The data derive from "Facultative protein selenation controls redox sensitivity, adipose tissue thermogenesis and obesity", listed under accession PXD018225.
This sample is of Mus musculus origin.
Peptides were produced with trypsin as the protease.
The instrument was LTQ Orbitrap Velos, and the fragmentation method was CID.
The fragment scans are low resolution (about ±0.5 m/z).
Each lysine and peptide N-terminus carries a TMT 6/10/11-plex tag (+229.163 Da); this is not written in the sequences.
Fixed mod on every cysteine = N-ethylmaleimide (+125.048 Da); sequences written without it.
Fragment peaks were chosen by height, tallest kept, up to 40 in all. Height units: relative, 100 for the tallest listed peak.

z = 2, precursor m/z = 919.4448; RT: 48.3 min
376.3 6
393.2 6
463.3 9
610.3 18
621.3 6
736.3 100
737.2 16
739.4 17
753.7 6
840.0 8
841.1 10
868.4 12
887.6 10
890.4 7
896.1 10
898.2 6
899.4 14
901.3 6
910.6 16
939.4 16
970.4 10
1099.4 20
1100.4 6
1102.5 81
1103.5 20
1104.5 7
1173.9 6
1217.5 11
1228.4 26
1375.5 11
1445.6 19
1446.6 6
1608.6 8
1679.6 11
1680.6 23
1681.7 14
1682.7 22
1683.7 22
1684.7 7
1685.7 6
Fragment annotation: {"y1 +K": 376.3, "y2 +S": 463.3, "y3 +F": 610.3, "y4 +E": 739.4, "y5 +E": 868.4, "y6 +A": 939.4, "y7 +Y": 1102.5, "y8 +D": 1217.5, "y9 +C": 1445.6, "b1 +Y": 393.2, "b2 +C": 621.3, "b3 +D": 736.3, "b4 +Y": 899.4, "b5 +A": 970.4, "b6 +E": 1099.4, "b7 +E": 1228.4, "b8 +F": 1375.5, "precursor-H2O 2+": 910.6, "b3 isotope": 737.2, "b6 isotope": 1100.4, "y7 isotope": 1103.5, "y9 isotope": 1446.6}
Suggested sequence: YCDYAEEFSK
Estimated probability: 0.99
Modifications: only the fixed ones
Molecular formula: C78[13C]8H122N14[15N]2O26S
Calculated monoisotopic mass: 1836.8646 Da
Mass error: +5.7 ppm